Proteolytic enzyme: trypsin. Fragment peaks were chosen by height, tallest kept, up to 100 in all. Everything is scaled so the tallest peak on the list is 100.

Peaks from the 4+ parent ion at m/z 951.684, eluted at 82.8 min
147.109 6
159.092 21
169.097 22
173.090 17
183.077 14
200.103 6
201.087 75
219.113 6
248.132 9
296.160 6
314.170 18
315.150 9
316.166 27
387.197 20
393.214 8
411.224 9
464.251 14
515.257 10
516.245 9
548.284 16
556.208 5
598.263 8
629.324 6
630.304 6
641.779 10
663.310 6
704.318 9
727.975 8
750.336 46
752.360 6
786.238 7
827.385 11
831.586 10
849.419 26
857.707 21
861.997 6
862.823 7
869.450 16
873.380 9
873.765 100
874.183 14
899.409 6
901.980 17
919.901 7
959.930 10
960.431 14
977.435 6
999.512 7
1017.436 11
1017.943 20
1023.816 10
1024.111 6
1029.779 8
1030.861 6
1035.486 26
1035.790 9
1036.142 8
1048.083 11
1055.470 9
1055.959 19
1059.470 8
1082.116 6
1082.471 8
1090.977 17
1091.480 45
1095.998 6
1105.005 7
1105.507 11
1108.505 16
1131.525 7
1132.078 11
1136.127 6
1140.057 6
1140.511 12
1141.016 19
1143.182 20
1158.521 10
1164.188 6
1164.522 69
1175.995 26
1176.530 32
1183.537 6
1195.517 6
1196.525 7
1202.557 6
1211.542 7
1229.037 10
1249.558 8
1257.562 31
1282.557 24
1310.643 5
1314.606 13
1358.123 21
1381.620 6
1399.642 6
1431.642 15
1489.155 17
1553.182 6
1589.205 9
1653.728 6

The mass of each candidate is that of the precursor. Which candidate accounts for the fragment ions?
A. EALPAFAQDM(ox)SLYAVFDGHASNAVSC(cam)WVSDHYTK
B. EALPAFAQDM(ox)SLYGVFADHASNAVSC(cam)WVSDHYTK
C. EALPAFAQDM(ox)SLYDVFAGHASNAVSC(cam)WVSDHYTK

Chosen: A (EALPAFAQDM(ox)SLYAVFDGHASNAVSC(cam)WVSDHYTK). Looking at matched b and y ions, we get 22 for A, 19 for B and 20 for C.

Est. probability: 0.99
Peak identities: Imm-W (159.09), a2 (173.09), b2-H2O (183.08), b2 (201.09), b3-H2O (296.16), b3 (314.17), int(PAF) (316.17), b4-H2O (393.21), b4 (411.22), b5-H2O (464.25), y4 (548.28), y9^2 (598.26), b6 (629.32), y10^2 (641.78), y5 (663.31), y6 (750.34), y7 (849.42), y17^2 (959.93), y17^2 13C (960.43), y18^2 (1017.44), y18^2 13C (1017.94), y8 (1035.49), y19-NH3^2 (1082.47), y19^2 (1090.98), y20^2 (1140.51), y20^2 13C (1141.02), y31^3 (1164.19), b22^2 (1176.53), y9 (1195.52), y9 13C (1196.53), y22^2 (1257.56), y10 (1282.56), y11 (1381.62), y14 (1653.73)